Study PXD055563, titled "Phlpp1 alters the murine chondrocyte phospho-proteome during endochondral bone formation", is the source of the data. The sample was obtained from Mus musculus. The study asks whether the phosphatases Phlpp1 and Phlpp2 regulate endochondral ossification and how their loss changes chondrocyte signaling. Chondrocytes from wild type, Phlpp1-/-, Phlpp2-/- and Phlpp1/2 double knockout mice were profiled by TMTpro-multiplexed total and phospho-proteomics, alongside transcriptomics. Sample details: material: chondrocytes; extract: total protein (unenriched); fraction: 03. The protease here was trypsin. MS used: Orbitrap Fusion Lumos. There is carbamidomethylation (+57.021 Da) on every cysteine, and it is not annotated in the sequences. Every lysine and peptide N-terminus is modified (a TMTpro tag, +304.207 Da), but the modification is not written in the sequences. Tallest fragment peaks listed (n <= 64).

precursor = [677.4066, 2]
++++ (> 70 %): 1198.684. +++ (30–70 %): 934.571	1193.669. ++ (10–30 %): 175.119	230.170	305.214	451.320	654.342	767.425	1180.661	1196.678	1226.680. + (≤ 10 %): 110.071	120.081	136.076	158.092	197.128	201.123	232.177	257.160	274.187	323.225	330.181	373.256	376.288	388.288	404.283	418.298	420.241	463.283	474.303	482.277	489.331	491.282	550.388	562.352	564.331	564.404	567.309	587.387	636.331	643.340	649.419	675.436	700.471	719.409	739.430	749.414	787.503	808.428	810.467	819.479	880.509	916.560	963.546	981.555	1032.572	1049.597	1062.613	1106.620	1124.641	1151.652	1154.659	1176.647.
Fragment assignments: 175.119 y1; 274.187 y2; 373.256 y3; 474.303 y4; 587.387 y5; 700.471 y6; 787.503 y7; 934.571 y8; 420.241 b1; 567.309 b2; 654.342 b3; 767.425 b4; 880.509 b5; 981.555 b6; 158.092 y1-NH3; 257.160 y2-NH3; 916.560 y8-H2O; 636.331 b3-H2O; 749.414 b4-H2O; 963.546 b6-H2O; 1062.613 b7-H2O; 739.430 a4; 120.081 immonium F; 305.214 whole tag
Best candidate: DFSLLTVVR
Posterior probability: 99%
Elemental formula: C56[13C]7H105N13[15N]2O17; Monoisotopic mass: 1352.7988 Da; Matched intensity: 34%; Protein's organism: Mus musculus; Observed mass: 1352.799 Da; Order not shown by the fragments: none